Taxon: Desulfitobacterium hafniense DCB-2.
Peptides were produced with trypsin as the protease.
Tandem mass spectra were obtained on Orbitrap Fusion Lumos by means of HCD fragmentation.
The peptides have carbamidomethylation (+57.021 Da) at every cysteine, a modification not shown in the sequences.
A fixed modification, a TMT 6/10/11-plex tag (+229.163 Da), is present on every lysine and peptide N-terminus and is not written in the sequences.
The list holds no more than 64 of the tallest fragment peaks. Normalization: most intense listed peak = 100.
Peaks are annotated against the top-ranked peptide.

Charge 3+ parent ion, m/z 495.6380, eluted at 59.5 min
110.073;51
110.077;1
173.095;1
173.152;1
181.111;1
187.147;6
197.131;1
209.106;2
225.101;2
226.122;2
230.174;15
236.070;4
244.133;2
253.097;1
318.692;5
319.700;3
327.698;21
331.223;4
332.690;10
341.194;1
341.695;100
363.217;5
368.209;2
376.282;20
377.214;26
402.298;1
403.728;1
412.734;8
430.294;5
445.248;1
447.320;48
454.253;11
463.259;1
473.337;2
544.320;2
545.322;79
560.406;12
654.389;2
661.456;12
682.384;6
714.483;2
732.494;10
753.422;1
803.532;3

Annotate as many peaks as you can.
immonium H 110.073, int AT 173.095, int HA-CO 181.111, int HA 209.106, int DH-CO 225.101, int AAT-H2O 226.122, whole tag 230.174, int AAT 244.133, int DH 253.097, b1 331.223, b4-H2O^2 332.690, b4^2 341.695, b5-H2O^2 368.209, y1 376.282, b5^2 377.214, a2 402.298, b6-H2O^2 403.728, b6^2 412.734, b2 430.294, y2 447.320, b7-H2O^2 454.253, b7^2 463.259, b3 545.322, y3 560.406, a4 654.389, y4 661.456, b4 682.384, y5-H2O 714.483, y5 732.494, b5 753.422, y6 803.532

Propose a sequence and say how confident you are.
{"TVDHAATIAK": "very strong, 99%"}

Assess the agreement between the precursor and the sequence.
Theoretical m/z 495.6328; mass error +10.6 ppm.

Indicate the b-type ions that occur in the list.
b1, b2, b3, b4, b5, b6 and b7.